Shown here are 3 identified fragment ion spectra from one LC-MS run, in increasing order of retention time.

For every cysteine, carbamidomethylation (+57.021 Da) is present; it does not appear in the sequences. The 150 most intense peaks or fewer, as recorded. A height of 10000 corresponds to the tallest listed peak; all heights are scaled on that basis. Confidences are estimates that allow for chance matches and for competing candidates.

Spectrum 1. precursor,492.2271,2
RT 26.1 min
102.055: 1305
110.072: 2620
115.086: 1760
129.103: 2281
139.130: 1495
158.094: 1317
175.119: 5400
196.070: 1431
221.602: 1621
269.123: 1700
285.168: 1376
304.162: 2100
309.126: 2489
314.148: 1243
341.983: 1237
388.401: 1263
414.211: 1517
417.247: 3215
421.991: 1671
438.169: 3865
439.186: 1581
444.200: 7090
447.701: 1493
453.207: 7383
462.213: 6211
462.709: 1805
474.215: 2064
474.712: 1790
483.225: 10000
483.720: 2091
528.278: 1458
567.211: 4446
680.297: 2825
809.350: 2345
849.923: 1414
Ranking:
- AGREELER with an aluminium ion in place of three protons (+23.958 Da) (unlocalised) (0.90)
Taxon: Saccharomyces cerevisiae | Precursor neutral mass: 982.440 Da
Fragment matches: 102.055 immonium E, 158.094 y1-NH3, 175.119 y1, 285.168 b3, 304.162 y2, 417.247 y3, 438.169 b4, 447.701 y7-H2O(2+), 483.225 precursor-H2O(2+), 483.720 precursor-NH3(2+), 528.278 y4-H2O, 567.211 b5, 680.297 b6

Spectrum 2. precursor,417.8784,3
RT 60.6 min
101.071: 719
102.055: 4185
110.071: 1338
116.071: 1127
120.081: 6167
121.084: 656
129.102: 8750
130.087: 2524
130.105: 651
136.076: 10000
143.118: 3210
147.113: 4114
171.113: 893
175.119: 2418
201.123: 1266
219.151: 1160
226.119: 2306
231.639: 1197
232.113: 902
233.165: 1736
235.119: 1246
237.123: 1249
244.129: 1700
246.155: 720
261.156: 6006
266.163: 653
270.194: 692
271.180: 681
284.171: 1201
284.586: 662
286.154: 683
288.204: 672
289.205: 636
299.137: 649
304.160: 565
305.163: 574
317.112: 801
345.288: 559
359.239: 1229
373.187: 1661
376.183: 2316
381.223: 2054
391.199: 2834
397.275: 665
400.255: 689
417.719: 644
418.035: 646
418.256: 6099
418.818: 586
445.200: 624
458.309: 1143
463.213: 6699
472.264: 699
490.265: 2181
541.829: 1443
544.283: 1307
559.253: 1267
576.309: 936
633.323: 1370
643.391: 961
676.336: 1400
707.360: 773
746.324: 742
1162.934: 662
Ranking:
- DKFVEGLSN[Deamidated]NK (0.95)
- DKFVEGLSNN[Deamidated]K (0.05)
Calculated monoisotopic mass: 1250.6143 Da | Taxon: Saccharomyces cerevisiae | Precursor neutral mass: 1250.613 Da | Order not fixed by the main ion series: D1-K2
Fragment matches, assuming the first: 102.055 immonium E, 120.081 immonium F, 121.084 immonium F+i, 129.102 y1-H2O, 130.087 y1-NH3, 130.105 y1-H2O+i, 143.118 internal GL-CO, 147.113 y1, 171.113 internal GL, 201.123 internal LS, 226.119 b2-H2O, 232.113 y4(2+), 237.123 b4-NH3(2+), 244.129 b2, 261.156 y2, 317.112 internal SN[Deamidated]N, 373.187 b3-H2O, 376.183 y3, 391.199 b3, 445.200 y4-H2O, 463.213 y4, 472.264 b4-H2O, 490.265 b4, 576.309 y5, 633.323 y6, 676.336 b6

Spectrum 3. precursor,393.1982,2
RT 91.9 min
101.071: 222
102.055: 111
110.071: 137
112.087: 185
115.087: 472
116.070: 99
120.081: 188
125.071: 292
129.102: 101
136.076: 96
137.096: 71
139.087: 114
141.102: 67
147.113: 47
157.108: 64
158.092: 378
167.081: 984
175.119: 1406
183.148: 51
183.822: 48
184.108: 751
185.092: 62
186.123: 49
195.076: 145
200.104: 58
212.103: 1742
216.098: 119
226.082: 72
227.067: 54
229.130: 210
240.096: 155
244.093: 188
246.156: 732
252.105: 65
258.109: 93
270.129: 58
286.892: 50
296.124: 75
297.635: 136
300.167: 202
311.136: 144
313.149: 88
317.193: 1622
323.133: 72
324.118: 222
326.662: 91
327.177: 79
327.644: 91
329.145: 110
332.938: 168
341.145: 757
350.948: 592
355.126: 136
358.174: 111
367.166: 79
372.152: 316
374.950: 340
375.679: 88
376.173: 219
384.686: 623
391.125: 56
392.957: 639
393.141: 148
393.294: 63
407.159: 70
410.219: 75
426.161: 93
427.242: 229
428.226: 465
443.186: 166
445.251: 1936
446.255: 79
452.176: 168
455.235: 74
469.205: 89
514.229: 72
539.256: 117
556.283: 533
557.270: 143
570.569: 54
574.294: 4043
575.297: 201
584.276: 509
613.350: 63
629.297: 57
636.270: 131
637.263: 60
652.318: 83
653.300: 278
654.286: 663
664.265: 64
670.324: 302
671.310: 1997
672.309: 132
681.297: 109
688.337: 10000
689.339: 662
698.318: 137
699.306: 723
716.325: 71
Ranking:
- PNEQAAR (0.99)
Calculated monoisotopic mass: 784.3828 Da | Taxon: Saccharomyces cerevisiae | Precursor neutral mass: 784.382 Da | Order not fixed by the main ion series: none
Fragment matches: 101.071 immonium Q, 102.055 immonium E, 112.087 immonium R-NH3, 157.108 y1-H2O, 158.092 y1-NH3, 175.119 y1, 184.108 a2, 195.076 b2-NH3, 200.104 internal QA, 212.103 b2, 216.098 internal NE-CO, 226.082 internal NE-H2O, 229.130 y2-NH3, 240.096 internal EQ-H2O, 244.093 internal NE, 246.156 y2, 258.109 internal EQ, 300.167 y3-NH3, 311.136 internal EQA-H2O, 313.149 a3, 317.193 y3, 323.133 b3-H2O, 324.118 b3-NH3, 329.145 internal EQA, 341.145 b3, 372.152 internal NEQ, 384.686 precursor-NH3(2+), 427.242 y4-H2O, 428.226 y4-NH3, 443.186 internal NEQA, 445.251 y4, 446.255 y4+i, 452.176 b4-NH3, 469.205 b4, 556.283 y5-H2O, 557.270 y5-NH3, 574.294 y5, 575.297 y5+i, 670.324 y6-H2O, 671.310 y6-NH3, 672.309 y6-NH3+i, 688.337 y6, 689.339 y6+i

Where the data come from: Sample source (organism): Saccharomyces cerevisiae. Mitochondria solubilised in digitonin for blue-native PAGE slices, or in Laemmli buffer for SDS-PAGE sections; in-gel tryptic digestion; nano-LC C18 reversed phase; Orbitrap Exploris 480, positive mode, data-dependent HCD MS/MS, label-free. Experimental condition: material: mitochondria. The digesting enzyme was trypsin. What were the spectra measured on? Orbitrap Exploris 480.